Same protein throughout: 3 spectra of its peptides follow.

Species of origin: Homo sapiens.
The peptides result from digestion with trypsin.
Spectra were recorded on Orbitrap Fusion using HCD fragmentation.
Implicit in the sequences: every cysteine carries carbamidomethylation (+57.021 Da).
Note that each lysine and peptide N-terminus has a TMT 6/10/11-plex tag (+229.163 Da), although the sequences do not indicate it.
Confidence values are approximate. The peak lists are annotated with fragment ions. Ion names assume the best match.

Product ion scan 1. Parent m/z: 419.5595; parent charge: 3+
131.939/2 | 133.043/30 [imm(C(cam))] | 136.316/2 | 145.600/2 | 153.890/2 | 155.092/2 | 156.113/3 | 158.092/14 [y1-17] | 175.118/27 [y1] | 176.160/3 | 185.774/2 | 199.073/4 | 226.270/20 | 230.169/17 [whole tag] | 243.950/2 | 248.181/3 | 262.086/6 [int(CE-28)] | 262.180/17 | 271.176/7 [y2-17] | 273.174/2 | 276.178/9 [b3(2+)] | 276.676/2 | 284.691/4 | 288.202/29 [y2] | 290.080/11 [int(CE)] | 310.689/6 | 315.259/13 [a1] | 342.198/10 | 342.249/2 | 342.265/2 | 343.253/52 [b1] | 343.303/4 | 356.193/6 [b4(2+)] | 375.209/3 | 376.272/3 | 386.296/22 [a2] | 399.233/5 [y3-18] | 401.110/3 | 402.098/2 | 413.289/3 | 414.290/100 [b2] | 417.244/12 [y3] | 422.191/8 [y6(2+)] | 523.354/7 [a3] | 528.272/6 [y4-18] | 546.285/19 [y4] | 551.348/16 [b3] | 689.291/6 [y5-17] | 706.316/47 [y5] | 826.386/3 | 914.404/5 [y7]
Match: LAHCEELR
Reliability: 0.99
Lower-ranked matches: none

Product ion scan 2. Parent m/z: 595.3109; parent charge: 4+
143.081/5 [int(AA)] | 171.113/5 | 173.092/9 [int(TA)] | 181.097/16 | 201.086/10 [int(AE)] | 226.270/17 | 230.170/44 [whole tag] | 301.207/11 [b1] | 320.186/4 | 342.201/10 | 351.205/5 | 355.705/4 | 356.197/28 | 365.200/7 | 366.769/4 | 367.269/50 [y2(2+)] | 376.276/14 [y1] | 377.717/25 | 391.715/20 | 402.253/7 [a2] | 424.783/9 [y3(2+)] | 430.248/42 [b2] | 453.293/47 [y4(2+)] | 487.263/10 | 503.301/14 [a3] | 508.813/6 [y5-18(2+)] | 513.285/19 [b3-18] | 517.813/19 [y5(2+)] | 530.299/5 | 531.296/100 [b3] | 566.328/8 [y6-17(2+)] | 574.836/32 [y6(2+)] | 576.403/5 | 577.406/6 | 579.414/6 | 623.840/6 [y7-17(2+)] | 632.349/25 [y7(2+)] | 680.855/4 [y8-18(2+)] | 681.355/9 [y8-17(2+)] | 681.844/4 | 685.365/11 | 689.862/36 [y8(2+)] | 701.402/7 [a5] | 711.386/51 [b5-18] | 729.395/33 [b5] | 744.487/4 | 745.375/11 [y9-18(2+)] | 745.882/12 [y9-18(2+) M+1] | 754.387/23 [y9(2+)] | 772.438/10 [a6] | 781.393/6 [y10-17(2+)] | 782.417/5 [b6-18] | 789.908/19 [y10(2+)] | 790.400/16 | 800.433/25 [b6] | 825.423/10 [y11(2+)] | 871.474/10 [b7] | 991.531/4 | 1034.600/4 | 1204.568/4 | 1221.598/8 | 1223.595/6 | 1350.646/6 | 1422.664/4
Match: AETPTAAEDDNEGDKK
Reliability: 0.99
Lower-ranked matches: none

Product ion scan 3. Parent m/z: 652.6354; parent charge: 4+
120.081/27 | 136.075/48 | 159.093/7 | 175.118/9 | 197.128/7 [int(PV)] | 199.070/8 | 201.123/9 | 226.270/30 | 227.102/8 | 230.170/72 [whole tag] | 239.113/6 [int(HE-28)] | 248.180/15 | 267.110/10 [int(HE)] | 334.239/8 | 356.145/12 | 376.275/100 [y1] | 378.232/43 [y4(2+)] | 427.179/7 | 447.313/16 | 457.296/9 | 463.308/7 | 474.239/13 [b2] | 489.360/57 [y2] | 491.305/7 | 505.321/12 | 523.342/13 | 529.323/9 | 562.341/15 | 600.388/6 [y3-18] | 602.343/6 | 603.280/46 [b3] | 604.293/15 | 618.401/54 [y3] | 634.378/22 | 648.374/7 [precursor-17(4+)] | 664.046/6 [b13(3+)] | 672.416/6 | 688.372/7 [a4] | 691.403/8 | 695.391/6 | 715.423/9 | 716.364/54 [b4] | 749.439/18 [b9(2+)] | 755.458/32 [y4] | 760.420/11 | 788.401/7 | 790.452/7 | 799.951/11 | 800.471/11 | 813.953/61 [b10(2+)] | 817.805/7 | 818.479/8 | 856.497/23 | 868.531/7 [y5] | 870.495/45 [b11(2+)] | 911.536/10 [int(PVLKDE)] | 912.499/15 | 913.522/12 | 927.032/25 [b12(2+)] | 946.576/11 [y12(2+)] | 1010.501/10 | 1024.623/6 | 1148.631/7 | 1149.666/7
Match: EDEIPVLKDELIHELK
Reliability: 0.99
Lower-ranked matches: none

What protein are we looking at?
Eukaryotic translation initiation factor 5B (EIF5B, O60841).

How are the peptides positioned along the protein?
AETPTAAEDDNEGDKK (299-314), LAHCEELR (850-857), EDEIPVLKDELIHELK (953-968).

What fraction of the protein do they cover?
Of the 1220 residues in the protein, the peptides cover 40, or 3%.